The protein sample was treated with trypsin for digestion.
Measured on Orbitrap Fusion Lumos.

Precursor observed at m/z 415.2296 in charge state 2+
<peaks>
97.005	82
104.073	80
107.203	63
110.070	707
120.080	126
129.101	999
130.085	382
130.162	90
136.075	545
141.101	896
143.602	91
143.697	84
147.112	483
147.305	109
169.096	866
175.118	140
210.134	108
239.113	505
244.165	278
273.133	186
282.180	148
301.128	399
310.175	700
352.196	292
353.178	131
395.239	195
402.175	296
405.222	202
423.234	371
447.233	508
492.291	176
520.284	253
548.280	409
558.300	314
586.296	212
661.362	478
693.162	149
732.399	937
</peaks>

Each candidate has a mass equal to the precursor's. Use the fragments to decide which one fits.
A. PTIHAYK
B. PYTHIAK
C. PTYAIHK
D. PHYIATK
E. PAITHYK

The answer is E, PAITHYK. Looking at matched b and y ions, we get 4 for A, 2 for B, 2 for C, 2 for D and 9 for E.

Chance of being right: 99%
Ions assigned: 147.112 is y_1 +K, 310.175 is y_2 +Y, 447.233 is y_3 +H, 548.280 is y_4 +T, 661.362 is y_5 +I, 732.399 is y_6 +A, 169.096 is b_2 +PA, 282.180 is b_3 +I, 520.284 is b_5 +TH, 129.101 is y_1-H2O, 130.085 is y_1-NH3, 141.101 is a_2, 492.291 is a_5, 239.113 is internal TH, 273.133 is internal HY-CO, 301.128 is internal HY, 352.196 is internal ITH, 402.175 is internal THY, 423.234 is internal AITH, 110.070 is imm H, 136.075 is imm Y